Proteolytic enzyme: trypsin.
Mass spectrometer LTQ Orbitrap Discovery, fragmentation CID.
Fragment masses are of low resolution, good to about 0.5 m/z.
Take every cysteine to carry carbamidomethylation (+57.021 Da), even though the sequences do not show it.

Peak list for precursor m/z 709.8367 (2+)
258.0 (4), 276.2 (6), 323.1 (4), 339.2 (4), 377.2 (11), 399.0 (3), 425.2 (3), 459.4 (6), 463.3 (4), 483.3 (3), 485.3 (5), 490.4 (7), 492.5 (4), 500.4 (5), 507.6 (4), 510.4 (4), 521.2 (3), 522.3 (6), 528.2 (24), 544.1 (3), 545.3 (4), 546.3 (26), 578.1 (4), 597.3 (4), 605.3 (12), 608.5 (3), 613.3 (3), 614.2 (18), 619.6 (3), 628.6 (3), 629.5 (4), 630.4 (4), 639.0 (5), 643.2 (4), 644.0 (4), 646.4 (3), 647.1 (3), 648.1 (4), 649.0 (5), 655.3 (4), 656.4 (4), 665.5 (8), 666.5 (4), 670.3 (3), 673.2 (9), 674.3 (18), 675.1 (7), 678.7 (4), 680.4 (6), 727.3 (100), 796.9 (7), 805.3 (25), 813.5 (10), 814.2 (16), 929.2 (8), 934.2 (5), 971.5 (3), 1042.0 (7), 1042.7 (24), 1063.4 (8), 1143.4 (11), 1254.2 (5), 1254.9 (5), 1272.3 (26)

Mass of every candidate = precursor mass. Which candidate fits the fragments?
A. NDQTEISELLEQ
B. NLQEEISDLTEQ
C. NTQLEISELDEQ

The peptide is NLQEEISDLTEQ (B). b and y ions matched to peaks: 4 for A, 15 for B and 3 for C.

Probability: 99%
Assignments: 276.2: y2+; 377.2: y3+; 605.3: y5+; 805.3: y7+; 1063.4: y9+; 485.3: b4+; 614.2: b5+; 727.3: b6+; 814.2: b7+; 929.2: b8+; 1042.7: b9+; 1143.4: b10+; 1272.3: b11+; 258.0: y2-H2O+; 674.3: y6-H2O+; 339.2: b3-NH3+; 597.3: b5-NH3+